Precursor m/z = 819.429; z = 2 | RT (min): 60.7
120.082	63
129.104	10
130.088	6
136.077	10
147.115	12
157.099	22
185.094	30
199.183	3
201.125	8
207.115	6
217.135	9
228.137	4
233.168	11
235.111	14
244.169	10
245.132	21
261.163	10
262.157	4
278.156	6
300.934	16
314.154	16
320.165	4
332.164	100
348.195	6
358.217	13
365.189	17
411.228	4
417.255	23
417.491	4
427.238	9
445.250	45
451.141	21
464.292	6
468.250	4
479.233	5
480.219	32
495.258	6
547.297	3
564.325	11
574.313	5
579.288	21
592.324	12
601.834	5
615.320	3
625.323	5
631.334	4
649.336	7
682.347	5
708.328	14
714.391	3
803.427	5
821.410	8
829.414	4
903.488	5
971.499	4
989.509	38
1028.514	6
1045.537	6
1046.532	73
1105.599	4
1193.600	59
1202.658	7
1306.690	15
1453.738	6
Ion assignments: 147.12 y1, 278.16 y2, 365.19 y3, 480.22 y4, 579.29 y5, 708.33 y6, 821.41 y7, 989.51 y9, 495.26 y9++, 1046.53 y10, 1193.60 y11, 1306.69 y12, 185.09 b2, 332.16 b3, 445.25 b4, 592.32 b5, 649.34 b6, 129.10 y1-H2O, 130.09 y1-NH3, 971.50 y9-H2O, 1028.51 y10-H2O, 314.15 b3-H2O, 427.24 b4-H2O, 574.31 b5-H2O, 631.33 b6-H2O, 157.10 a2, 417.26 a4, 564.33 a5, 217.14 internal PF-CO, 233.17 internal FL-CO, 245.13 internal PF, 261.16 internal FL, 358.22 internal PFL, 411.23 internal PALE, 625.32 internal PALEVN(deam), 120.08 imm. F
What it could be:
1. SPFLFGPALEVN(deam)SMK (confidence 98%)
PTMs: deamidation on N12
Molecular formula: C76H116N16O22S
Intensity explained: 80%
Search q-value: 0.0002
Protein's organism: Leuconostoc gelidum
Neutral mass: 1636.843 Da
Residues whose order the peaks leave open: S1-P2, P7-A8

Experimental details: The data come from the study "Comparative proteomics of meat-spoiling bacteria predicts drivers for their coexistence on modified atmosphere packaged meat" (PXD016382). The sample: material: bacterial cells; medium: meat simulation medium; time: exponential growth phase. Cleavage enzyme: trypsin. The measurements used Q Exactive HF-X as the mass spectrometer and HCD for fragmentation.